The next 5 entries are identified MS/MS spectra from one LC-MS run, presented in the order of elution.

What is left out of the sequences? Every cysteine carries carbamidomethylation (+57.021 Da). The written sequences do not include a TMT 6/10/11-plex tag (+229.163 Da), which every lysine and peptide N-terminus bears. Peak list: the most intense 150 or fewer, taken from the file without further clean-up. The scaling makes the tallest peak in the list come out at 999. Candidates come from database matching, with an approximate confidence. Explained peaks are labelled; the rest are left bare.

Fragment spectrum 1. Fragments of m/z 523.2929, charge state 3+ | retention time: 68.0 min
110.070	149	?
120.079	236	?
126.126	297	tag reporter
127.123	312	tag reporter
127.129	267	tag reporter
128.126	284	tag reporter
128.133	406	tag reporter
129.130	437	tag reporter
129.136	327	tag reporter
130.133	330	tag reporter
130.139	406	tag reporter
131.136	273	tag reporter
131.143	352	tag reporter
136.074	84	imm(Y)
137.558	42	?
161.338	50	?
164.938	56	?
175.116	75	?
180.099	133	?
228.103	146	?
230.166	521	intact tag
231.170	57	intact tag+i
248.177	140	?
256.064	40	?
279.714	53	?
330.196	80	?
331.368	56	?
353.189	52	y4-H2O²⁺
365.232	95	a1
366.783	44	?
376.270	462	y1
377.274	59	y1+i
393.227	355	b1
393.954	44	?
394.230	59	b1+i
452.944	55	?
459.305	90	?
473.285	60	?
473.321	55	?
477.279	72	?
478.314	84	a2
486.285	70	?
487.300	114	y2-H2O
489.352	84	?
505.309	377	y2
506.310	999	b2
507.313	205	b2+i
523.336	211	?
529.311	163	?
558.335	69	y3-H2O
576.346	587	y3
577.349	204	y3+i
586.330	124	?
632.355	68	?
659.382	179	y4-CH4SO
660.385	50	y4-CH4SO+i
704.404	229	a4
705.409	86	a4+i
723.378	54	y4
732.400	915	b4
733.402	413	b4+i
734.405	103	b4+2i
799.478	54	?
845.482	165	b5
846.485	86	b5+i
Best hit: YLPELM(+15.99)AEK
Confidence in the match: very strong, 99%
Not ruled out: -

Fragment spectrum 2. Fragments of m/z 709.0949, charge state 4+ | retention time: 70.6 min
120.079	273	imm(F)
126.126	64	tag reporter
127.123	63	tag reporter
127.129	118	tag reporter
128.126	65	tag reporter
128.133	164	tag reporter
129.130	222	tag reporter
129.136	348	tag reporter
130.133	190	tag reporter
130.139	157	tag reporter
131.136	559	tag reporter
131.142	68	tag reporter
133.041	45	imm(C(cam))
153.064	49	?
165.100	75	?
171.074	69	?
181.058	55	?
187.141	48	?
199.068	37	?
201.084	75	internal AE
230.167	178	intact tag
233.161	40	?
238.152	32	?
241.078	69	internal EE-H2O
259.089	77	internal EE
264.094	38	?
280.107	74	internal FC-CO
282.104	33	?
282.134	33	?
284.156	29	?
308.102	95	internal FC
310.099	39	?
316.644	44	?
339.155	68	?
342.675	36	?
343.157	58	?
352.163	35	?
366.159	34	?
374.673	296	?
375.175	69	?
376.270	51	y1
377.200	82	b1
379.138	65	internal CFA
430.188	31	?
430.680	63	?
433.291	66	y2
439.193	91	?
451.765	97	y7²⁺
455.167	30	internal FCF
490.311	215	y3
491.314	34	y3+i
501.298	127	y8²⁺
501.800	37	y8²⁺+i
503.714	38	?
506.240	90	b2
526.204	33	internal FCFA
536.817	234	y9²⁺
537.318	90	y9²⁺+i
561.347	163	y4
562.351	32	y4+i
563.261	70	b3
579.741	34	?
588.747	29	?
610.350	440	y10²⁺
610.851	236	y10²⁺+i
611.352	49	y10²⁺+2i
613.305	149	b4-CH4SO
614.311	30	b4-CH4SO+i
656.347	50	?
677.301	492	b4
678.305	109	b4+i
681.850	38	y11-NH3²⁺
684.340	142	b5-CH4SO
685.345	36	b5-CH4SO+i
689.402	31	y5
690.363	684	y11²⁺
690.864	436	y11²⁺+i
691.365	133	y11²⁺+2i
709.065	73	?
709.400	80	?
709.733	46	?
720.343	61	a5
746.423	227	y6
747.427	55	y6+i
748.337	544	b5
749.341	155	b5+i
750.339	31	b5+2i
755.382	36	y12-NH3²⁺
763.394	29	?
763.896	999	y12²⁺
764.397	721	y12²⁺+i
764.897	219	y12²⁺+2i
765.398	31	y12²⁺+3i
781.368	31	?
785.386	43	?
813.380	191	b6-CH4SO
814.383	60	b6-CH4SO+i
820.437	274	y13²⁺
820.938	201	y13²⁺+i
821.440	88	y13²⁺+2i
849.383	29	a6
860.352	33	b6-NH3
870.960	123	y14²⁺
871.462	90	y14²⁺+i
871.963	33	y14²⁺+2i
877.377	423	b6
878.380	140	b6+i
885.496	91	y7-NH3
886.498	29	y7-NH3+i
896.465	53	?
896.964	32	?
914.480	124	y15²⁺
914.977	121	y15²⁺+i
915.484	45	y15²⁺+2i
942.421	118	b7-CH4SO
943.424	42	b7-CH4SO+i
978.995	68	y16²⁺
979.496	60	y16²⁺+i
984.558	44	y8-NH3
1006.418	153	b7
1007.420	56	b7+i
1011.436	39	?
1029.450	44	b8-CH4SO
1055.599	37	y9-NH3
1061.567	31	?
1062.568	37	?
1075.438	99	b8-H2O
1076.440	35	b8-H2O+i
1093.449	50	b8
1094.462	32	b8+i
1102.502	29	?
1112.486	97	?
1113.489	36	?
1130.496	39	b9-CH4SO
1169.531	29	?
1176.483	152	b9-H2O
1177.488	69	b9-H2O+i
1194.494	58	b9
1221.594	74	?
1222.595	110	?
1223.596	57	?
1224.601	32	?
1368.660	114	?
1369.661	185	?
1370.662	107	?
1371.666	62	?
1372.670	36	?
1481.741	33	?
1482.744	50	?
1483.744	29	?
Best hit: M(+15.99)EGNAEESTLFCFAVRGQAGGK
Confidence in the match: very strong, 99%
Not ruled out: -

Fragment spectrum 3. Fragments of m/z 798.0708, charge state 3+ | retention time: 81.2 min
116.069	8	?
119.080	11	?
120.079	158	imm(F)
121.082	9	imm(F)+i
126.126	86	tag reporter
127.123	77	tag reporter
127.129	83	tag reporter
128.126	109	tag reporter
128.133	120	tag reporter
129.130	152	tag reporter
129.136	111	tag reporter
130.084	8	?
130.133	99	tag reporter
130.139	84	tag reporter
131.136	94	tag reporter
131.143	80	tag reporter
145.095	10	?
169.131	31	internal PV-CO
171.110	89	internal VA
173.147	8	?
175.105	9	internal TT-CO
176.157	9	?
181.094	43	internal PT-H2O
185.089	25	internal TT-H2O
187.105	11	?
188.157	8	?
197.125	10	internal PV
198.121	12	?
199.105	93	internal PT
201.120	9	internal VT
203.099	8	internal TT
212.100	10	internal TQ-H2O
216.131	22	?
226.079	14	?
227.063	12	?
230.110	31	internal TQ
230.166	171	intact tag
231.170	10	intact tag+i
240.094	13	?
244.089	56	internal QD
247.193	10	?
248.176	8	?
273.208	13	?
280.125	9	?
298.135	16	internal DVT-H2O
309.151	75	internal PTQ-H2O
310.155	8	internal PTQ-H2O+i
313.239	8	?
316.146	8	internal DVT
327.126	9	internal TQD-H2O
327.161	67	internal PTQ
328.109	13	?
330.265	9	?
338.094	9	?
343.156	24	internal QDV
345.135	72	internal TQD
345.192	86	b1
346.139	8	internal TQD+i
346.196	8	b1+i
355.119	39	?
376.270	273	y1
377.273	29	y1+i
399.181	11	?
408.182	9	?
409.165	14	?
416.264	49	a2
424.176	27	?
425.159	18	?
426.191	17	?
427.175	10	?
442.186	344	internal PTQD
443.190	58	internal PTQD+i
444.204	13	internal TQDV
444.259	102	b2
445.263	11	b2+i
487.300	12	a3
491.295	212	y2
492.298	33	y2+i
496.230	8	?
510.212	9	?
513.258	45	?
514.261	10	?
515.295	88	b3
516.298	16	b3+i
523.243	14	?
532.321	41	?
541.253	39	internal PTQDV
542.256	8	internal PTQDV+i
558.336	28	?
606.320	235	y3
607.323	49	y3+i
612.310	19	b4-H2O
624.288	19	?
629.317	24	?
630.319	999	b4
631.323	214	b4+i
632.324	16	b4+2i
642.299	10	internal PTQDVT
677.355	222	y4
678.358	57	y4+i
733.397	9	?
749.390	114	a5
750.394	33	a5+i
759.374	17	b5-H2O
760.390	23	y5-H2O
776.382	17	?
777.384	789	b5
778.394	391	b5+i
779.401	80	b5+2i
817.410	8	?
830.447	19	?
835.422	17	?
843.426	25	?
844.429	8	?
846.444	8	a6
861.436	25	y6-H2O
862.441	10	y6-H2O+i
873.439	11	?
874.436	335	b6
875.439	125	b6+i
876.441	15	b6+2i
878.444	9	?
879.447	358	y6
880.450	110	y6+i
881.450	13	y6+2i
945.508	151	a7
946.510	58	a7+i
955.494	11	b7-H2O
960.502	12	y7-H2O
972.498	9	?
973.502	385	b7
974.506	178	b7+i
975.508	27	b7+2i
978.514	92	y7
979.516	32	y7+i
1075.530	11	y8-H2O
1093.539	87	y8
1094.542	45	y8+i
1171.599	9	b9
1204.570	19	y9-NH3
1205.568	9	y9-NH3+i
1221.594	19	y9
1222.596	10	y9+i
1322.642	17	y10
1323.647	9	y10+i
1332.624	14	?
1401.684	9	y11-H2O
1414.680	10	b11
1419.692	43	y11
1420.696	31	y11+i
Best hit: DVADFPVPTQDVTTADDK
Confidence in the match: very strong, 99%
Not ruled out: -

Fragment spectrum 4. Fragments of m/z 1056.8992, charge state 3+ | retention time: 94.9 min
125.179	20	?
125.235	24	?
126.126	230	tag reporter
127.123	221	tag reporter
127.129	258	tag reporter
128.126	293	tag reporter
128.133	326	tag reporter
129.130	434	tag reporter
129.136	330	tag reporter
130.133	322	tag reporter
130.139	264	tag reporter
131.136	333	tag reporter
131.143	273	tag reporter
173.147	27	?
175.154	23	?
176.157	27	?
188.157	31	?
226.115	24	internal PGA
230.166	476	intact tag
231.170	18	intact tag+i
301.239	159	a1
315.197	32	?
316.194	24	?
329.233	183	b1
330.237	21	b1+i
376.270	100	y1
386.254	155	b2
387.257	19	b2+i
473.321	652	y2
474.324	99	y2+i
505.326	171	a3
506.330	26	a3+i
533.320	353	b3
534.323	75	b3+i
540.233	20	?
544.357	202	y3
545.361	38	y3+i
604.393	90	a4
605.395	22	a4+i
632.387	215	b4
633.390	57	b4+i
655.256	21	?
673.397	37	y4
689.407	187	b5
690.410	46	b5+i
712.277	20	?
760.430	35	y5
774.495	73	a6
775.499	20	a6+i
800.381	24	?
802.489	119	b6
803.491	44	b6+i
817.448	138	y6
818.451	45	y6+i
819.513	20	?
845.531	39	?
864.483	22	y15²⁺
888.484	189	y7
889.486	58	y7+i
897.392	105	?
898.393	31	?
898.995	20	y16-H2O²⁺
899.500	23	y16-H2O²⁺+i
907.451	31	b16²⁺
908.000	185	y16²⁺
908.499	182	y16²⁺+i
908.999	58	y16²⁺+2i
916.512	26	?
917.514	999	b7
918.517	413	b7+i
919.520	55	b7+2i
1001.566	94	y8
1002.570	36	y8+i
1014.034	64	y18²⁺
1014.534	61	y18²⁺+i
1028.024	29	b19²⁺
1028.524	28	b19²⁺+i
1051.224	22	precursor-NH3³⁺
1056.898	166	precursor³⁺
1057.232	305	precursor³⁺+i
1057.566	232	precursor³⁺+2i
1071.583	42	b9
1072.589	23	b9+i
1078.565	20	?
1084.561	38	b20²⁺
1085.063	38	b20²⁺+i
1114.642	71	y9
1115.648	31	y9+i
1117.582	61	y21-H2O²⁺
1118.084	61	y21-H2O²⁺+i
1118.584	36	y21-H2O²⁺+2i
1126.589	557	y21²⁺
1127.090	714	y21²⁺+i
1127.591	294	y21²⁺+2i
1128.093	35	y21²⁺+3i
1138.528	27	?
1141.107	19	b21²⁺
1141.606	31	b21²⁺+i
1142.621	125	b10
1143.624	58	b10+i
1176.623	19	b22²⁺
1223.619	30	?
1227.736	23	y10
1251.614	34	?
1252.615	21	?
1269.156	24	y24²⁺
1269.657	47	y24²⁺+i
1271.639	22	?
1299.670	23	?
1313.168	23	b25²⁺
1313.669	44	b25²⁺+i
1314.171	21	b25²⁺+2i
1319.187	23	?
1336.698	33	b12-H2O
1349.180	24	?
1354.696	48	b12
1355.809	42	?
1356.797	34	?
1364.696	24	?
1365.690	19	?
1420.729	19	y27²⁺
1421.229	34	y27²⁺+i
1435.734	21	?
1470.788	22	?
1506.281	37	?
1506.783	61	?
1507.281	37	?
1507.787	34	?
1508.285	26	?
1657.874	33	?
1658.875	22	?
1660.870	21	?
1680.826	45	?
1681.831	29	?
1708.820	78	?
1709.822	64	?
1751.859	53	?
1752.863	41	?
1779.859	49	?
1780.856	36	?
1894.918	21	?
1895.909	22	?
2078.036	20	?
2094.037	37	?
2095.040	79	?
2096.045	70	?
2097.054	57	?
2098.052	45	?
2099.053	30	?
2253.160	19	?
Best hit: VGFVGLDPGAPDSTRDGALLIAGSEAPK
Confidence in the match: very strong, 99%
Not ruled out: -

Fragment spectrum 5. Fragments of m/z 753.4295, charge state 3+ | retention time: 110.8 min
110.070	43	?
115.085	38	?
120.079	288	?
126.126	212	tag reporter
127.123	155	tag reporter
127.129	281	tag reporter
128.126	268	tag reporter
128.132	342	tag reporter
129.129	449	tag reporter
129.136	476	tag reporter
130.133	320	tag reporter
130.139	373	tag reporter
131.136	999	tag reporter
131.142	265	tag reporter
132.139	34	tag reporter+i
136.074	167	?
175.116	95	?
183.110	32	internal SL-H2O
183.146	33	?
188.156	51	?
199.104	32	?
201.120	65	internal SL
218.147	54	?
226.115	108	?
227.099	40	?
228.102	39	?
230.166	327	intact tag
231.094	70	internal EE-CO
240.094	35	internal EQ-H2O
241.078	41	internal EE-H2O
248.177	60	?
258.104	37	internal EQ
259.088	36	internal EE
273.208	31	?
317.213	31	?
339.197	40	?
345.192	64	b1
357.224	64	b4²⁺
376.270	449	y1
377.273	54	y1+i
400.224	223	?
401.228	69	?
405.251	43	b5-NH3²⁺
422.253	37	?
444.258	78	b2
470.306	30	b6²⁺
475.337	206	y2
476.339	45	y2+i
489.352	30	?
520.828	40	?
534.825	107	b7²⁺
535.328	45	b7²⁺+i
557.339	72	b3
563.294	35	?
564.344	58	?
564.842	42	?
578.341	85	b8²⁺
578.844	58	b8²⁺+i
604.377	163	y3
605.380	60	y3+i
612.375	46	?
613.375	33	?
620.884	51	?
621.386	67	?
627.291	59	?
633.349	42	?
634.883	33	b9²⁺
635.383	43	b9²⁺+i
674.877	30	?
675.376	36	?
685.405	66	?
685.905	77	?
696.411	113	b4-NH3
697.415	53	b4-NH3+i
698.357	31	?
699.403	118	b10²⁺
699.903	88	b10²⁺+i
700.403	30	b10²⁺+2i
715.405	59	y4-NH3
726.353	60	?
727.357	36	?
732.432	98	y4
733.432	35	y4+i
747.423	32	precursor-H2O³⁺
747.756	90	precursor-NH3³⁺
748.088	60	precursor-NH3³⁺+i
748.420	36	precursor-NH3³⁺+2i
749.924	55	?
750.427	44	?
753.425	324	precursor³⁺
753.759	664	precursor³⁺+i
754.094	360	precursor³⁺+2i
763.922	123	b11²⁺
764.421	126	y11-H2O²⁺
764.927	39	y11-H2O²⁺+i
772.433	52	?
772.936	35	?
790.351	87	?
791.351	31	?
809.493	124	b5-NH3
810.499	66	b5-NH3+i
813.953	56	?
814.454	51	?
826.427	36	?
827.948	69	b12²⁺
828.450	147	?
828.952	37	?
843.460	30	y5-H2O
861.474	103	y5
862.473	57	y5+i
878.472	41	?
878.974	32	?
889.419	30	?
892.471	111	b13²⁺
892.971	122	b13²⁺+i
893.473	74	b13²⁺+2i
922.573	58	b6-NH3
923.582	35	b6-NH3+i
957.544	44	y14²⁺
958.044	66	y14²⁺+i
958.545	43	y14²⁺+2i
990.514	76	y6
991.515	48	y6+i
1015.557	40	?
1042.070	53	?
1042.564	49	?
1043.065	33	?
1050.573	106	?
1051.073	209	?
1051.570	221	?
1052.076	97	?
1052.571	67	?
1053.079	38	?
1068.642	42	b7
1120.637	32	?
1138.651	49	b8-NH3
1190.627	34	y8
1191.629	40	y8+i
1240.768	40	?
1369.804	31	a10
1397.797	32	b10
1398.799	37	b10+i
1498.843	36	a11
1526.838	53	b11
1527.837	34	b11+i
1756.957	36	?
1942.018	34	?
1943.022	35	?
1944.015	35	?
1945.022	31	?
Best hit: DVIRLLESLEEQEVK
Confidence in the match: very strong, 99%
Not ruled out: -

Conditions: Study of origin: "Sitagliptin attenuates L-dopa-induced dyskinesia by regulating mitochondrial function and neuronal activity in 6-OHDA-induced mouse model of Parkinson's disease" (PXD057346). The sample material stems from Mus musculus. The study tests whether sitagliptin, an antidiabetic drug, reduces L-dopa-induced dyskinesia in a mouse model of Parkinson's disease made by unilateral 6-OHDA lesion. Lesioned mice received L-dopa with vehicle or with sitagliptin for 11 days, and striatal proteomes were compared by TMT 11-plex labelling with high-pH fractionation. Sample conditions: run type: fraction series; material: striatum; mixed conditions: vehicle + L-dopa and sitagliptin + L-dopa; fraction: fraction 05. Proteins were subjected to digestion with trypsin. Instrument and fragmentation method: Orbitrap Exploris 240, HCD.